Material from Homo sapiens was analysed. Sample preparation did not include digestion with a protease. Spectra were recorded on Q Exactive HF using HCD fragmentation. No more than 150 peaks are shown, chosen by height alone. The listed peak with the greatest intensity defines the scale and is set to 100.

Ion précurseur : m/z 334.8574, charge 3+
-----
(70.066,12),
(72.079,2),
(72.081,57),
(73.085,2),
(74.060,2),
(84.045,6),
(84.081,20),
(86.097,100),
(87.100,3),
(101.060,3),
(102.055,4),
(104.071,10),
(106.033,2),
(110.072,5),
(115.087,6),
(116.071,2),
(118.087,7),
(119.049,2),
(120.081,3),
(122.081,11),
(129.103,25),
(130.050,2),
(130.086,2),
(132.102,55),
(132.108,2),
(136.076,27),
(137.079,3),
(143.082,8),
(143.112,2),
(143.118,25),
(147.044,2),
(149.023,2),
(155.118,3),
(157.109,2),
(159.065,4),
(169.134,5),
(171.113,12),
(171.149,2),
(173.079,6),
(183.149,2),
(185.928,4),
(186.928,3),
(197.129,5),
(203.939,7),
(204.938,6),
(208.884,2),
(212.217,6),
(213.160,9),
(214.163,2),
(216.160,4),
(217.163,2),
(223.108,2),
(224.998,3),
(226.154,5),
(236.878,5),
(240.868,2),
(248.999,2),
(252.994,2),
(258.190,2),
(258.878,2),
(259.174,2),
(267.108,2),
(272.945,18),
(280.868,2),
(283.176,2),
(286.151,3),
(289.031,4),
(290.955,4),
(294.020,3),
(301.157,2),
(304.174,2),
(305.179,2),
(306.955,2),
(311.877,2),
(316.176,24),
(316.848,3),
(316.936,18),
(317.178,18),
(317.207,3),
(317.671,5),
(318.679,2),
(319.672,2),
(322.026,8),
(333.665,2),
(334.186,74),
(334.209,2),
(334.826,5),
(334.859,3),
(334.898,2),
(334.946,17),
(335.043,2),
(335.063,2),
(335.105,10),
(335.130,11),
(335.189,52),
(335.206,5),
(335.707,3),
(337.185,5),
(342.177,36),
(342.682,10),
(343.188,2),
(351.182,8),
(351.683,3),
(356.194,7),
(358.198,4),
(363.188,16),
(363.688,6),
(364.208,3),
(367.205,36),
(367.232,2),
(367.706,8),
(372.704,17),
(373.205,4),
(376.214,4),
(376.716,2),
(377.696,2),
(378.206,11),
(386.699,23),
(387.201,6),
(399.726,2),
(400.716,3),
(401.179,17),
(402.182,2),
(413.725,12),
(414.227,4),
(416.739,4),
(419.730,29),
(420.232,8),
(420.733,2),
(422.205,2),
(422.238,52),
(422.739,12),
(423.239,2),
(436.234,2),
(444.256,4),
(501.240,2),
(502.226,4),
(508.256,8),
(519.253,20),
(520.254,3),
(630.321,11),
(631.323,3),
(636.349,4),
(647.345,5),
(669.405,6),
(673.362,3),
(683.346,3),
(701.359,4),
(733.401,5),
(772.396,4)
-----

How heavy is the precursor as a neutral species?
1001.550 Da, obtained as 3 × (m/z − 1.00728).

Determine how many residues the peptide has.
A total of 9 residues.

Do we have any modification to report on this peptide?
Modifications to report: none.

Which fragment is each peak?
y1 +L (132.102), b2 +RE (286.151), b3 +D (401.179), b4 +T (502.226), b5 +K (630.321), b6 +A (701.359), b6^2+ (351.182), b7 +A (772.396), b7^2+ (386.699), b8^2+ +V (436.234), y2-H2O (213.160), b6-H2O (683.346), b6-H2O^2+ (342.177), b7-H2O^2+ (377.696), a6 (673.362), parent^3+ (334.859), imm(V) (72.081), imm(T) (74.060), imm(E-H2O) (84.045), imm(K-NH3) (84.081), imm(L/I) (86.097), imm(E) (102.055), imm(V) isotope (73.085), imm(L/I) isotope (87.100), y2-H2O isotope (214.163), b6-H2O^2+ isotope (342.682), b6^2+ isotope (351.683), b7^2+ isotope (387.201), b3 isotope (402.182), b5 isotope (631.323)

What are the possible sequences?
REDTKAAVL (prob. 99%)

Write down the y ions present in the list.
y1.